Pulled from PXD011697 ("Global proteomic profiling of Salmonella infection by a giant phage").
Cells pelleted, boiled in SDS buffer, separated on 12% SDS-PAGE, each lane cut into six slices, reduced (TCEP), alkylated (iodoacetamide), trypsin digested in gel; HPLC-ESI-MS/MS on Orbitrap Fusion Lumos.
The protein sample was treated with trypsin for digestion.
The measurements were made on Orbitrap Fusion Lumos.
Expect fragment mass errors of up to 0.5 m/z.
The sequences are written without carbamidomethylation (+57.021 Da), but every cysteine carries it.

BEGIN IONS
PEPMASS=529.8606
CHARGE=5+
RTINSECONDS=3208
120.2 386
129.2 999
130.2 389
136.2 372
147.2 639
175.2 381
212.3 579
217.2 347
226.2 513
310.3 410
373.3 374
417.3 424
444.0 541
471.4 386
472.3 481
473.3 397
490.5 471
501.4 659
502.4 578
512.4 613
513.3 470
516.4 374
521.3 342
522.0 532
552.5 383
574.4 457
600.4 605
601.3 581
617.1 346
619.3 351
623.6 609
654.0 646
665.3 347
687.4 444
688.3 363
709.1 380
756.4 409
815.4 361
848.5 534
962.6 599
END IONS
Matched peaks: 120.2 -> immonium F, 129.2 -> y1-18, 147.2 -> y1, 226.2 -> b2, 501.4 -> b4, 600.4 -> b5, 619.3 -> y6, 654.0 -> y18^3, 687.4 -> b6, 756.4 -> y7
Possible peptides:
* KPQFVSPGQM(+15.99)GNIVDKFHEGGNDK, probability 90%
Molecular formula: C115H177N33O37S
Intensity explained: 30%
Bond coverage: 7 of 23
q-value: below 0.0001
Order not fixed by the main ion series: K1-P2, Q3-F4, P7-F17, E19-D23